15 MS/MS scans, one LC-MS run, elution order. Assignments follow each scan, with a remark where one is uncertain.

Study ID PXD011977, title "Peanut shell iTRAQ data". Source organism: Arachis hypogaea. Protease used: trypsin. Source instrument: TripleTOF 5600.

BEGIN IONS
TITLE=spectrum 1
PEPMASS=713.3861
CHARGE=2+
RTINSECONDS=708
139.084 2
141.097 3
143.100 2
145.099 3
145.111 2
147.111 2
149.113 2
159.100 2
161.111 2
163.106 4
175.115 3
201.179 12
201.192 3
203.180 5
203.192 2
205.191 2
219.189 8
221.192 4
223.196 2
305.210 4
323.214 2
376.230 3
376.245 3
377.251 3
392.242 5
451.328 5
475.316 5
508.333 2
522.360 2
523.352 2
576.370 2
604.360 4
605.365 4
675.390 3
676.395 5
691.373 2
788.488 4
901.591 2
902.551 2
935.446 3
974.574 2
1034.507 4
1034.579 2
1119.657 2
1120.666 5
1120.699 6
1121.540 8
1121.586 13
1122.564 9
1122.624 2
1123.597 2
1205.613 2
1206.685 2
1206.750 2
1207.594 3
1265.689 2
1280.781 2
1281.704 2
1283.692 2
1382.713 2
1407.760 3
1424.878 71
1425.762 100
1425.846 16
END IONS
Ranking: no peptide assigned

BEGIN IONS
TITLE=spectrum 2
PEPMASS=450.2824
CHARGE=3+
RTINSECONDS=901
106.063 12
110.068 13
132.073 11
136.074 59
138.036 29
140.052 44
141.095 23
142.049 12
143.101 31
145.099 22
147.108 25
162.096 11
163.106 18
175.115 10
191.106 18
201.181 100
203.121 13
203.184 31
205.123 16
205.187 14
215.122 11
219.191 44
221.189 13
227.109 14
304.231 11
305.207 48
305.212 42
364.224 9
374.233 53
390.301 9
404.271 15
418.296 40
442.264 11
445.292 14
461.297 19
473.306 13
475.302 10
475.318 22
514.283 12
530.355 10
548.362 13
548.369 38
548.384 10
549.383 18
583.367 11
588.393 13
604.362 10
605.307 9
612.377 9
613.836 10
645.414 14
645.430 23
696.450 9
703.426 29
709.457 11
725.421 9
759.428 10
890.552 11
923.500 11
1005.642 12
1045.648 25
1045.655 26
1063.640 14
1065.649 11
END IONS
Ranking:
1. (+304.21)-LGIDPPK(+304.21) as its M+1 isotope, probability 0.65
Matched peaks: 305.21 -> intact tag; 390.30 -> a1; 418.30 -> b1; 475.32 -> b2; 548.37 -> y2; 588.39 -> b3; 645.43 -> y3; 703.43 -> b4

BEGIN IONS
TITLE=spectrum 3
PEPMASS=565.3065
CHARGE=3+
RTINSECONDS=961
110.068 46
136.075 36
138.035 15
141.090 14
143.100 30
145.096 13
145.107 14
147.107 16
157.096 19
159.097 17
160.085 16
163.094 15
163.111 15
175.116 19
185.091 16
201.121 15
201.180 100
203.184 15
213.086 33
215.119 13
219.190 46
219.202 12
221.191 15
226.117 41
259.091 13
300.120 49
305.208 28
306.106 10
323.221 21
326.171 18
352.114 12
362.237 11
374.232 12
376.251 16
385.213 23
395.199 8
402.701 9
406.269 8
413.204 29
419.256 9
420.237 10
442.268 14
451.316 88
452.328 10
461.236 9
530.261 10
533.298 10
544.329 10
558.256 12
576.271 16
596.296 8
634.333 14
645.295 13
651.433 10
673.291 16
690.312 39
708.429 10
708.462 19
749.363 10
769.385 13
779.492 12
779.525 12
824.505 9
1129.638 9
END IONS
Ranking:
1. SPDIYNPQAGSLK(+304.21), probability 0.99
Matched peaks: 136.08 -> Y immonium; 157.10 -> a2; 185.09 -> b2; 300.12 -> b3; 326.17 -> int. PDI; 395.20 -> b4-H2O; 413.20 -> b4; 451.32 -> y1; 558.26 -> b5-H2O; 576.27 -> b5; 651.43 -> y3; 673.29 -> b6-NH3; 690.31 -> b6; 708.46 -> y4; 779.49 -> y5

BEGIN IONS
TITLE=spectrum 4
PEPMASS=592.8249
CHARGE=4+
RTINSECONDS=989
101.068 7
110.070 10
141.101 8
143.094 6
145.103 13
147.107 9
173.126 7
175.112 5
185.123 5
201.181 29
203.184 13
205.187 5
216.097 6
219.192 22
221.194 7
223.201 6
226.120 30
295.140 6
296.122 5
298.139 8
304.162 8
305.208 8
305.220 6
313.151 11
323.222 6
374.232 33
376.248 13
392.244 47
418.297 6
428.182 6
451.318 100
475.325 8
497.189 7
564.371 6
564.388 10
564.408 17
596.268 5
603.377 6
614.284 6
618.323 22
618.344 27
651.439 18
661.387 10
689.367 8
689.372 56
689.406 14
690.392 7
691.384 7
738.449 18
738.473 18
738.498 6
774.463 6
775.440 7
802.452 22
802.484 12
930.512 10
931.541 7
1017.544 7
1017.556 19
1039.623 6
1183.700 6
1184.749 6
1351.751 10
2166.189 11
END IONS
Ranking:
1. (+304.21)-SPEALQSPQSN(+0.98)SVSSLK(+304.21), probability 0.65
2. (+304.21)-SPEALQSPQ(+0.98)SNSVSSLK(+304.21), probability 0.15
3. (+304.21)-SPEALQSPQSNSVSSLK(+304.21) as its M+1 isotope, probability 0.15
Matched peaks, taking the likeliest candidate: 216.10 -> int. QS; 226.12 -> int. PQ; 295.14 -> int. QSP-H2O; 298.14 -> int. PEA; 313.15 -> int. QSP; 392.24 -> b1; 428.18 -> int. PQSN(+0.98); 451.32 -> y1; 564.41 -> y2; 614.28 -> int. PQSN(+0.98)SV; 618.34 -> b3; 651.44 -> y3; 661.39 -> a4; 689.37 -> b4; 738.47 -> y4; 802.45 -> b5; 930.51 -> b6; 1017.56 -> b7; 1351.75 -> y10

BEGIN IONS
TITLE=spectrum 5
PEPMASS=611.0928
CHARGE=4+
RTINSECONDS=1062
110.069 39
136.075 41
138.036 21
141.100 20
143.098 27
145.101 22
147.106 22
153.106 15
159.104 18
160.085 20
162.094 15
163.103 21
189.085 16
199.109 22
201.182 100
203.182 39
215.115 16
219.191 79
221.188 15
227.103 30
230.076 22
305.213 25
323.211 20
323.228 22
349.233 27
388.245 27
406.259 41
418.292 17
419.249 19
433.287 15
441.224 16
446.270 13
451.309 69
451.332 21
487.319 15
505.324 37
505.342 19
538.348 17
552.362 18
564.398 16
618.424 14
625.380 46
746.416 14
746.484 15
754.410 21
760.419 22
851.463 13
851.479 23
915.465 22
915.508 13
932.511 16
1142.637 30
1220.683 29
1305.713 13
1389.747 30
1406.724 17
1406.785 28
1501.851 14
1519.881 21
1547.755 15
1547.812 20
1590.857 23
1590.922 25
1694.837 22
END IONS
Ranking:
1. (+304.21)-LVERPQN(+0.98)YTLAPESSK(+304.21), probability 0.80
2. (+304.21)-LVERPQ(+0.98)NYTLAPESSK(+304.21), probability 0.15
Matched peaks, taking the likeliest candidate: 136.08 -> Y immonium; 418.29 -> b1; 451.31 -> y1; 538.35 -> y2; 618.42 -> a3; 625.38 -> y3; 754.41 -> y4; 760.42 -> b10 2+; 851.48 -> y5; 1142.64 -> b7; 1305.71 -> b8; 1389.75 -> b9-NH3; 1406.79 -> b9; 1501.85 -> b10-H2O; 1590.86 -> b11

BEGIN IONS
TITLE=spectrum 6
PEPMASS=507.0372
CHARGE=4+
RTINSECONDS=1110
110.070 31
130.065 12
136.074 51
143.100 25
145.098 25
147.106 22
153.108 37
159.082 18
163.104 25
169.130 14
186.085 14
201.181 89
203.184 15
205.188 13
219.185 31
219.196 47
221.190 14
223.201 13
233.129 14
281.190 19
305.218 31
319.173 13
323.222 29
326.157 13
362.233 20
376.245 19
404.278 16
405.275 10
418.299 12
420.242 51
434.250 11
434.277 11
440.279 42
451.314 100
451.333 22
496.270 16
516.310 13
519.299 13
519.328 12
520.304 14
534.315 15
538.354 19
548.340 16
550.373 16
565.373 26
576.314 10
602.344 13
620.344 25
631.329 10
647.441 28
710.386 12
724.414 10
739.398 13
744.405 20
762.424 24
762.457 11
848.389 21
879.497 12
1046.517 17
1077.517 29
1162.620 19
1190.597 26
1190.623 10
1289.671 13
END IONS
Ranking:
1. (+304.21)-VDTVANLQNAENK(+304.21) as its M+1 isotope, probability 0.25
Matched peaks: 404.28 -> b1; 451.31 -> y1; 519.30 -> b2; 520.30 -> b2 13C; 548.34 -> y2-NH3; 602.34 -> b3-H2O; 620.34 -> b3; 744.41 -> y11-H2O 2+; 879.50 -> y5

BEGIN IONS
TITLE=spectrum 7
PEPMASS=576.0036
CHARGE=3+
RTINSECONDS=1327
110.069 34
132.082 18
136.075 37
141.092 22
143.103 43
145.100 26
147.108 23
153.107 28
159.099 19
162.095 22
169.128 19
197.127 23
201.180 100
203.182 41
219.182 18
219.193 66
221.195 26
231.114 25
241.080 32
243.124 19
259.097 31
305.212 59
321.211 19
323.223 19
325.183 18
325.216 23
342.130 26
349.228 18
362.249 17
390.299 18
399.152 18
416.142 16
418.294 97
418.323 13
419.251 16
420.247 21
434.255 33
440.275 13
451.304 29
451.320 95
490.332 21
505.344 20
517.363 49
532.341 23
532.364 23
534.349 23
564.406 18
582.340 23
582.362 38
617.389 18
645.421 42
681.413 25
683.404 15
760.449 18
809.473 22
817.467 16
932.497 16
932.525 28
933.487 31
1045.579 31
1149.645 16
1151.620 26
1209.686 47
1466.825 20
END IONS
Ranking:
1. (+304.21)-IVQN(+0.98)GDIVMK(+304.21), probability 0.99
Matched peaks: 305.21 -> intact tag; 390.30 -> a1; 416.14 -> int. QN(+0.98)GD; 418.29 -> b1; 451.32 -> y1; 517.36 -> b2; 582.36 -> y2; 645.42 -> b3; 760.45 -> b4; 817.47 -> b5; 932.50 -> b6; 1045.58 -> b7

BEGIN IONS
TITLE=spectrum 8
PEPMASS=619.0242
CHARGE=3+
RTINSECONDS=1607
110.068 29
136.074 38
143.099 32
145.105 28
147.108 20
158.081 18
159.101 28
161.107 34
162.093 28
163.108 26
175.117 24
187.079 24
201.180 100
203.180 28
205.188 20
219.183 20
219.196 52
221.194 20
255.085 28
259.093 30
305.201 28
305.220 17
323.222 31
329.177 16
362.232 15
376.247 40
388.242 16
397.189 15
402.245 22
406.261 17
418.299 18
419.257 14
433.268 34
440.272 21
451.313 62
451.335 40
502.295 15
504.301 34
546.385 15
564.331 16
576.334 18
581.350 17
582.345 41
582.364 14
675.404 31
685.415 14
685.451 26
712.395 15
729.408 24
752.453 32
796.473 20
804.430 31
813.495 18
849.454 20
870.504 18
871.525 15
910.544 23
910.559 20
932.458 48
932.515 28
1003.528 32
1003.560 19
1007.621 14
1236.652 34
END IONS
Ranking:
1. (+304.21)-QLEEQAVAVMK(+304.21) as its M+1 isotope, probability 0.99
Matched peaks: 433.27 -> b1; 451.31 -> y1; 582.36 -> y2; 675.40 -> b3; 752.45 -> y4; 804.43 -> b4; 932.52 -> b5; 1003.53 -> b6

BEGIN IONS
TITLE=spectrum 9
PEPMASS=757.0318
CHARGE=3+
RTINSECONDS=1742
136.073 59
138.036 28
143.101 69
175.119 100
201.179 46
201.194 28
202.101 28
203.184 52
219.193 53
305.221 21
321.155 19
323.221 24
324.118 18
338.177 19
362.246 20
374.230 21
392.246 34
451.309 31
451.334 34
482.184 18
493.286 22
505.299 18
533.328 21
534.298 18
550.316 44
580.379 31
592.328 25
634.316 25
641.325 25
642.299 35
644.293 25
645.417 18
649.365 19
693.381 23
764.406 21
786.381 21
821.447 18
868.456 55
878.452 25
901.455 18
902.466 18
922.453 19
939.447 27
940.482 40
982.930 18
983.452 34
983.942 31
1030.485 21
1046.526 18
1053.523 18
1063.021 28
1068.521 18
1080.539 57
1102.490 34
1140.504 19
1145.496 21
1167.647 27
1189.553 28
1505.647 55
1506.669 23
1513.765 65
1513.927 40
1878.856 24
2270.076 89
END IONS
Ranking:
1. (+304.21)-STGVDGSGDVEANLATMYR, carrying a sodium ion in place of a proton (+21.982 Da) at an undetermined site, probability 0.90
Matched peaks: 175.12 -> y1; 321.16 -> y5 2+; 338.18 -> y2; 392.25 -> b1; 493.29 -> b2; 550.32 -> b3; 644.29 -> y11-NH3 2+; 764.41 -> b5; 922.45 -> y8-NH3; 1068.52 -> y9; 1102.49 -> b9; 1505.65 -> y14

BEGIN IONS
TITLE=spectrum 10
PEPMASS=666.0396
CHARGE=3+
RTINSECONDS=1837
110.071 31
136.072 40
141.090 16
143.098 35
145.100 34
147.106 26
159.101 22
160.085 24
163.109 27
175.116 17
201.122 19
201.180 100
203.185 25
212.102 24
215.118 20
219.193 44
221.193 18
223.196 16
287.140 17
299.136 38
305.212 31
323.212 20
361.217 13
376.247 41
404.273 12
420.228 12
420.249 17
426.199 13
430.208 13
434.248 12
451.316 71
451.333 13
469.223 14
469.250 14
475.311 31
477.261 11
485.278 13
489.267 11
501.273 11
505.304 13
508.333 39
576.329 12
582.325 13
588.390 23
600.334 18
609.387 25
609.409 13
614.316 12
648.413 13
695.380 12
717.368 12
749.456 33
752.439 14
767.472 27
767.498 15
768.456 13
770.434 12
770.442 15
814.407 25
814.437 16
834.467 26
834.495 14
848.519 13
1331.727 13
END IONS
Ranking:
1. LASQTVLGAASMVTGTGK(+304.21), probability 0.90
Matched peaks: 305.21 -> intact tag; 451.32 -> y1; 501.27 -> b5; 508.33 -> y2; 582.33 -> b6-H2O; 600.33 -> b6; 609.39 -> y3; 749.46 -> y5-H2O; 752.44 -> b8-H2O; 770.44 -> b8; 848.52 -> y6-H2O

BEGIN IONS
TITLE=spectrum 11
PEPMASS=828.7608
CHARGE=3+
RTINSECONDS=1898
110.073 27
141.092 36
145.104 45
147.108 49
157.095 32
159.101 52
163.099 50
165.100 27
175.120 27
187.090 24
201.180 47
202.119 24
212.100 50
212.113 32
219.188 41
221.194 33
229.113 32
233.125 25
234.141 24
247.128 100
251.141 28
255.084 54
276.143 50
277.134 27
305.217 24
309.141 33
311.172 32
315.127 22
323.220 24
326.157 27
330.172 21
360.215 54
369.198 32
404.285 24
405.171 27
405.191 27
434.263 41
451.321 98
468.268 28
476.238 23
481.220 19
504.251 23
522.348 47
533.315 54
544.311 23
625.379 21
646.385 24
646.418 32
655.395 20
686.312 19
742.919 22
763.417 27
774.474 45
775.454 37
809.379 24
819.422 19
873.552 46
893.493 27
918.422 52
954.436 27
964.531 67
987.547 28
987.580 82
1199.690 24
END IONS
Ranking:
1. FQEVPETGVTFADVAGADQAK(+304.21), probability 0.85
Matched peaks: 405.17 -> b3; 451.32 -> y1; 504.25 -> b4; 522.35 -> y2; 893.49 -> y6; 964.53 -> y7

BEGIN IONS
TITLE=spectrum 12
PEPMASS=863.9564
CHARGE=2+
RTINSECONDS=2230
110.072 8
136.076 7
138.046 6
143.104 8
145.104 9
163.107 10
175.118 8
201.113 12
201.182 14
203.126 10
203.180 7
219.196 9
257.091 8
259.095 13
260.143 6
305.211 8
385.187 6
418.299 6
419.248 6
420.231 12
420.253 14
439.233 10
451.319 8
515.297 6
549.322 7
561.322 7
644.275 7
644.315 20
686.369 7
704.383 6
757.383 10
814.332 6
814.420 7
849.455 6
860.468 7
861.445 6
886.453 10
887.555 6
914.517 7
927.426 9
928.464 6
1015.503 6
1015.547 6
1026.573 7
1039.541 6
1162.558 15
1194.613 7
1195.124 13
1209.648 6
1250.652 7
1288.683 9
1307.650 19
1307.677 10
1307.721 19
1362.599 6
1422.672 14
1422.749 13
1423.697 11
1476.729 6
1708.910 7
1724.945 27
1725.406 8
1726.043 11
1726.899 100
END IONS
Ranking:
1. (+304.21)-N(+0.98)GPIILEMDTYR, probability 0.55
Matched peaks: 136.08 -> Y immonium; 175.12 -> y1; 420.23 -> b1; 439.23 -> y3; 814.33 -> y6; 927.43 -> y7; 1250.65 -> y10; 1288.68 -> b9; 1307.68 -> y11; 1726.90 -> parent

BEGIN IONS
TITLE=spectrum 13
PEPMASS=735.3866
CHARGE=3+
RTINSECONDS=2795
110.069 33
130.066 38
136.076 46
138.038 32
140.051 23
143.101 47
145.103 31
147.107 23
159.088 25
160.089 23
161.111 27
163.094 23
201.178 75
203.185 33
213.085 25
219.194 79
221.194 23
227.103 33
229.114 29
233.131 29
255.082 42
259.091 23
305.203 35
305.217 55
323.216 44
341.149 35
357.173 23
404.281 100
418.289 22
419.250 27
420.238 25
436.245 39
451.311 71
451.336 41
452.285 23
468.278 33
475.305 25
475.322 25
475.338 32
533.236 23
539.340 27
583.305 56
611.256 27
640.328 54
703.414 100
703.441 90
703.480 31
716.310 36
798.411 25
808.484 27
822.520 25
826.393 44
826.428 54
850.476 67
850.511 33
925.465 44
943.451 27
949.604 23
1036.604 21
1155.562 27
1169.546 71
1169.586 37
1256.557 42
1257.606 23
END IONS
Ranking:
1. (+304.21)-YN(+0.98)GWVTELQDLEK(+304.21), probability 0.99
Matched peaks: 136.08 -> Y immonium; 451.31 -> y1; 468.28 -> b1; 583.31 -> b2; 640.33 -> b3; 798.41 -> a4; 808.48 -> y4; 826.39 -> b4; 925.47 -> b5; 1155.56 -> b7

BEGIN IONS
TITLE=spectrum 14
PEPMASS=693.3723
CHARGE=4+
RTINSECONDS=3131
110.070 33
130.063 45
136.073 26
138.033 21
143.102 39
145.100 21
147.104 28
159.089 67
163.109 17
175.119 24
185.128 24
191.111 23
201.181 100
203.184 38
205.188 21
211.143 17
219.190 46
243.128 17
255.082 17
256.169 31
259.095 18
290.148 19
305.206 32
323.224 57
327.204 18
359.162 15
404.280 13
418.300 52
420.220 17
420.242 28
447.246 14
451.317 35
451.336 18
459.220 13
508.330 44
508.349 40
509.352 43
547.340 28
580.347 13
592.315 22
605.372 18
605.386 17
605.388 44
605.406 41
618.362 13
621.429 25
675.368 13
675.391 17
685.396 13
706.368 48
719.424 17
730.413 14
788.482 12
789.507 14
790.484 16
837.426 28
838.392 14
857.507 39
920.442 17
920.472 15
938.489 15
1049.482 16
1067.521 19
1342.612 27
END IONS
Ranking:
1. (+304.21)-N(+0.98)ATNMTEQFAALAAIAQNPGK(+304.21), probability 0.85
Matched peaks: 420.24 -> b1; 451.32 -> y1; 508.35 -> y2; 592.32 -> b3; 605.39 -> y3; 706.37 -> b4; 719.42 -> y4; 920.44 -> b6-H2O; 1049.48 -> b7-H2O; 1342.61 -> b9

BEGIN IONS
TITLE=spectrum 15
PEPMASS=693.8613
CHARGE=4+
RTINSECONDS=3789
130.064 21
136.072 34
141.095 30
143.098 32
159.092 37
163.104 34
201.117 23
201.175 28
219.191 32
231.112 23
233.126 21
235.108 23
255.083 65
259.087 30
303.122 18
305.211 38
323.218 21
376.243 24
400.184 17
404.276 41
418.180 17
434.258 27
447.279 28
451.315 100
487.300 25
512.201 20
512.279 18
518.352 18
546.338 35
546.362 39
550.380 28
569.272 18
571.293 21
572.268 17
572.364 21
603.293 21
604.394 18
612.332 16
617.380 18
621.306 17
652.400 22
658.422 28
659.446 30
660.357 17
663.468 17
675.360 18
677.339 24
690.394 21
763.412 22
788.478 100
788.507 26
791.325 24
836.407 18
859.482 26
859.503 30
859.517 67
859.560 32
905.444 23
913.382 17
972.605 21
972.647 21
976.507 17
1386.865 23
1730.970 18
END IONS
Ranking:
1. (+304.21)-AAVIEALQLFN(+0.98)GNEEQAAGFLFGG as its M+1 isotope, probability 0.55
2. (+304.21)-AAVIEALQLFNGN(+0.98)EEQAAGFLFGG as its M+1 isotope, probability 0.10
3. (+304.21)-AAVIEALQLFNGNEEQAAGFLFGG as its M+2 isotope, probability 0.05
Matched peaks, taking the likeliest candidate: 305.21 -> intact tag; 376.24 -> b1; 447.28 -> b2; 518.35 -> a3; 546.36 -> b3; 659.45 -> b4; 788.48 -> b5; 859.52 -> b6; 972.61 -> b7